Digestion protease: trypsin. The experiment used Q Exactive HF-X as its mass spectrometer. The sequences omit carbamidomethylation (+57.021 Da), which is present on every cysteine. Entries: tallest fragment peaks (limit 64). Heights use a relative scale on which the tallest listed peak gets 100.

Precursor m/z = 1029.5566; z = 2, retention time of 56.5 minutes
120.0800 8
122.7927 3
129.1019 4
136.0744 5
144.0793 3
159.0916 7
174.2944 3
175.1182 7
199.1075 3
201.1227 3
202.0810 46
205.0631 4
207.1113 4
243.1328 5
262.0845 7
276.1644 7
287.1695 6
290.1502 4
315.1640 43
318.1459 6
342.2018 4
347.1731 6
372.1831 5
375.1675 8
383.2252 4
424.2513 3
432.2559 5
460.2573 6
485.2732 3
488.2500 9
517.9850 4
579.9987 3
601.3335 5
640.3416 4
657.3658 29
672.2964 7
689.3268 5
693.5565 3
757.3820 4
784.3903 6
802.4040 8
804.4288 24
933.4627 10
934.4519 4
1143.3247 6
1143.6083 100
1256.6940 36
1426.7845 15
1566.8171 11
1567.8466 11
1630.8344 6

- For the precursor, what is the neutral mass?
  2057.099 Da, i.e. (m/z − 1.00728) × 2.

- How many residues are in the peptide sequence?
  The peptide has 19 residues.

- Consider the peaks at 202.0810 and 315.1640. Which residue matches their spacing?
  The distance between the peaks is 113.0830, which fits the residue mass of leucine or isoleucine (L/I), 113.0841.

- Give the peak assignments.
  175.1182  y1 +R
276.1644  y2 +T
432.2559  y4 +GV
657.3658  y6 +PQ
804.4288  y7 +F
933.4627  y8 +E
1143.6083  y10 +PL
1256.6940  y11 +L
1426.7845  y13 +GI
1630.8344  y15 +GM[Oxidation]
202.0810  b2 +SN
315.1640  b3 +L
485.2732  b5 +IG
689.3268  b7 +M[Oxidation]G
802.4040  b8 +I
640.3416  y6-NH3
672.2964  b7-NH3
784.3903  b8-H2O
287.1695  a3
201.1227  int VT
205.0631  int GM[Oxidation]
243.1328  int LE
262.0845  int GM[Oxidation]G
318.1459  int IGM[Oxidation]
375.1675  int IGM[Oxidation]G
120.0800  Imm-F

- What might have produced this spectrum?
  SNLIGM[Oxidation]GILPLEFPQGVTR
Certainty: confident

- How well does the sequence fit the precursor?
  The m/z calculates to 1029.5563, so the error is +0.3 ppm.

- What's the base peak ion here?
  You are looking at y10 at m/z 1143.6083, which corresponds to the last 10 residues (PLEFPQGVTR), charge 1+.